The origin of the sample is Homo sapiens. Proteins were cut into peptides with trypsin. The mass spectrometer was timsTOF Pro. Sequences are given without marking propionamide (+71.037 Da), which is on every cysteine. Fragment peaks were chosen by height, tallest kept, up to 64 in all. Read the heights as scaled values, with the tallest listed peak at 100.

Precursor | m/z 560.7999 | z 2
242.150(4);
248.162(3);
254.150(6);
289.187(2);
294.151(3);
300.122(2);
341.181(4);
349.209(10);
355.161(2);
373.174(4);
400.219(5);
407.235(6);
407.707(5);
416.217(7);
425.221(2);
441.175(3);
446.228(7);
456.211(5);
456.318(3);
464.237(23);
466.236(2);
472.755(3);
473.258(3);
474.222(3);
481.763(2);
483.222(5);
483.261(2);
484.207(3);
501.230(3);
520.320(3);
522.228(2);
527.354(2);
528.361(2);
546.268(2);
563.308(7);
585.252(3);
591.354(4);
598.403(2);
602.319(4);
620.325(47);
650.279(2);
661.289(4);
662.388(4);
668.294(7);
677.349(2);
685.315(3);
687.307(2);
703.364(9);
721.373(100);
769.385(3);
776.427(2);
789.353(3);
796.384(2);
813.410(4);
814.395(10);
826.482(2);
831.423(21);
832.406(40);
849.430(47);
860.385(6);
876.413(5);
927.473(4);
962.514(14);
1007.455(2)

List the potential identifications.
GTIQTGVDTTK
Assignment confidence: 0.99

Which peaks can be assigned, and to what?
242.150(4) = int(IQ);
248.162(3) = y2;
254.150(6) = b3-H2O;
289.187(2) = ?;
294.151(3) = ?;
300.122(2) = ?;
341.181(4) = ?;
349.209(10) = y3;
355.161(2) = ?;
373.174(4) = int(TGVD);
400.219(5) = b4;
407.235(6) = ?;
407.707(5) = ?;
416.217(7) = y8-H2O^2;
425.221(2) = y8^2;
441.175(3) = ?;
446.228(7) = y4-H2O;
456.211(5) = ?;
456.318(3) = ?;
464.237(23) = y4;
466.236(2) = ?;
472.755(3) = y9-H2O^2;
473.258(3) = y9-H2O^2 isotope;
474.222(3) = ?;
481.763(2) = y9^2;
483.222(5) = ?;
483.261(2) = b5-H2O;
484.207(3) = ?;
501.230(3) = ?;
520.320(3) = ?;
522.228(2) = ?;
527.354(2) = ?;
528.361(2) = ?;
546.268(2) = ?;
563.308(7) = y5;
585.252(3) = ?;
591.354(4) = ?;
598.403(2) = ?;
602.319(4) = y6-H2O;
620.325(47) = y6;
650.279(2) = ?;
661.289(4) = ?;
662.388(4) = ?;
668.294(7) = ?;
677.349(2) = ?;
685.315(3) = ?;
687.307(2) = ?;
703.364(9) = y7-H2O;
721.373(100) = y7;
769.385(3) = ?;
776.427(2) = ?;
789.353(3) = ?;
796.384(2) = ?;
813.410(4) = ?;
814.395(10) = ?;
826.482(2) = ?;
831.423(21) = y8-H2O;
832.406(40) = y8-NH3;
849.430(47) = y8;
860.385(6) = ?;
876.413(5) = ?;
927.473(4) = ?;
962.514(14) = y9;
1007.455(2) = ?
Probable co-eluting peptide: ETNNAAIIM[Oxidation]K, charge 2, m/z 560.79; its peaks: 294.151 [y2], 407.235 [y3], 520.320 [y4], 591.354 [y5], 662.388 [y6]